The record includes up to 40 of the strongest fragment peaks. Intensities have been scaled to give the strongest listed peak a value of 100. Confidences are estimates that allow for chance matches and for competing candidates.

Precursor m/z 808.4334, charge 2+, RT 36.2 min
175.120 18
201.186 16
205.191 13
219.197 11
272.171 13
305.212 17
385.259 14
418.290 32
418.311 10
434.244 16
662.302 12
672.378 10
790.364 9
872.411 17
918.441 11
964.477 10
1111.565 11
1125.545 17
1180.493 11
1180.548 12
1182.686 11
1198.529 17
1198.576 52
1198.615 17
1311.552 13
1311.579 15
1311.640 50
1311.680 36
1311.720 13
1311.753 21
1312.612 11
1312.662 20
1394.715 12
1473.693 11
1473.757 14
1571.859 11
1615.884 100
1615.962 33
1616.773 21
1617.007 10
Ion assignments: y1 (175.120) | y2 (272.171) | y3 (385.259) | y6 (672.378) | y8 (964.477) | y10 (1198.576) | b1 (418.290) | y10-H2O (1180.548) | whole tag (305.212)
Sequence: [iTRAQ8plex]-LSFYETGEIPR 99%
Chemical formula: C67[13C]7H114N17[15N]O22
Precursor mass error: -2.3 ppm
Share of listed intensity explained: 23%
Cleavages seen: 6 of 10
Source protein: Nucleolar protein 56 (NOP56, A0ABI7Z0S6)
Order not shown by the fragments: S2-F3, Y4-E5, T6-E8

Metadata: The origin of the sample is Felis catus. The proteins underwent trypsin digestion. What were the spectra measured on? TripleTOF 5600.